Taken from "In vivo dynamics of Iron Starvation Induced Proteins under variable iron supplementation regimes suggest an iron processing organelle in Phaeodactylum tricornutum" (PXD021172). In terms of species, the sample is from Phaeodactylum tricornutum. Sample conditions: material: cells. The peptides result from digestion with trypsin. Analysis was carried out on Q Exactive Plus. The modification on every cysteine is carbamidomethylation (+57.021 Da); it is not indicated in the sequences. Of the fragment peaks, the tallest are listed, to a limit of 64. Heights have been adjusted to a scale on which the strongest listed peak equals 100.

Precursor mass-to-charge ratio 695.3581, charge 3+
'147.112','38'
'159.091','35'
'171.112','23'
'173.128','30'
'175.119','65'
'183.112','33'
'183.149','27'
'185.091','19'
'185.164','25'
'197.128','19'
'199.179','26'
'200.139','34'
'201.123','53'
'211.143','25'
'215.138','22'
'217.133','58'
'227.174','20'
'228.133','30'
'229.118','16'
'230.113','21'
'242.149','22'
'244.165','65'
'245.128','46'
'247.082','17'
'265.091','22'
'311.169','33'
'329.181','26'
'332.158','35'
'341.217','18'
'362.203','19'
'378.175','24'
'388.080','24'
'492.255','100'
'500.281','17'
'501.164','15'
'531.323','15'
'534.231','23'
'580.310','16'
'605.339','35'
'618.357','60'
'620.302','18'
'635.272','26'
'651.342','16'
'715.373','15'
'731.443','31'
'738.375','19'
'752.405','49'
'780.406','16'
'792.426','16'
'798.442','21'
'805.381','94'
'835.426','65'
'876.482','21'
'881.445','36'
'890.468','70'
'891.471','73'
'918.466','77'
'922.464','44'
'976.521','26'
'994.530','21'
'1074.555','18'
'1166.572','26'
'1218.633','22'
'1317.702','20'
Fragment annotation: 805.381 [b7], 918.466 [b8], 891.471 [a8 isotope], 890.468 [a8], 835.426 [y9], 922.464 [y10], 147.112 [y1], 332.158 [internal-PFS], 1166.572 [y12], 635.272 [b5], 534.231 [b4], 362.203 [y4], 738.375 [y8], 580.310 [y6], 651.342 [y7]
Best candidate: RFDDTIGLPFSPSAFAAGSK
P(correct): 90%
PTMs: none | Molecular formula: C95H142N24O29 | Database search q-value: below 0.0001 | Protein: FAD-binding FR-type domain-containing protein (PTTT1_LOCUS11373, A0A8J9X4H4) | Residues: 685-704 | Species: Phaeodactylum tricornutum | Neutral mass: 2083.052 Da | Order not shown by the fragments: R1-D4, I6-G7, P9-F10, F15-A16, A17-S19